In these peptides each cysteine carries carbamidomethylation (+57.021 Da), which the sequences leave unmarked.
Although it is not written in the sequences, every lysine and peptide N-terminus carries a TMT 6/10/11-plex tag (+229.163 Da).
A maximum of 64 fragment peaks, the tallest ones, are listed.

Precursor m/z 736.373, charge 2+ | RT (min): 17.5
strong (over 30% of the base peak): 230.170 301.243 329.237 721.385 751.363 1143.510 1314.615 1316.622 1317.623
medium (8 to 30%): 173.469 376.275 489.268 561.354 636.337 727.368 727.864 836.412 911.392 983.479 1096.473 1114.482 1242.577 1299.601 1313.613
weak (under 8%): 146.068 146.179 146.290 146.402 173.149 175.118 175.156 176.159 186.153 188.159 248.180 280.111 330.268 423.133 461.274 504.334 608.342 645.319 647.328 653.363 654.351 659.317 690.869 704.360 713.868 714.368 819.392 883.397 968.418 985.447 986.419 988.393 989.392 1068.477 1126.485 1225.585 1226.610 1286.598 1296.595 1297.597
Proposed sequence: VCFDCGQK (very strong, 99%)
Modifications: only the fixed ones
Molecular formula: C57[13C]8H104N14[15N]2O18S2
Calculated mass: 1470.7365 Da
Bonds covered: 7 of 7
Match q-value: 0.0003
Protein match: ARF GTPase activator-like protein (CTHT_0038820, G0S3T9)
Position in protein: 27-34
Neutral mass: 1470.731 Da
Order not shown by the fragments: none
Interpreted peaks: intact tag at 230.170; y4 at 721.385; b4 at 751.363; y7 at 1143.510; b1 at 329.237; a1 at 301.243; y1 at 376.275; y5 at 836.412; b2 at 489.268; p-NH3++ at 727.864; y6 at 983.479; y3 at 561.354; b7 at 1096.473; b5 at 911.392; p-H2O++ at 727.368; b3 at 636.337; y2 at 504.334; a3 at 608.342; a7 at 1068.477; b6 at 968.418; a2 at 461.274; a5 at 883.397; y5-NH3 at 819.392; y7-NH3 at 1126.485; y4-NH3 at 704.360; internal-CFD at 423.133

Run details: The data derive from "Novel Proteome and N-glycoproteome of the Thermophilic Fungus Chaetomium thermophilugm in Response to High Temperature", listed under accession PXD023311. The sample under study is from Thermochaetoides thermophila. Sample conditions: strain: CGMCC 3.17990; material: mycelium; medium: CCM medium; time: 3 days growth; temperature: 30, 50 and 55 °C mixed in one TMT set; fraction: 7. Digestion: trypsin. MS/MS on Q Exactive Plus, fragmentation by HCD.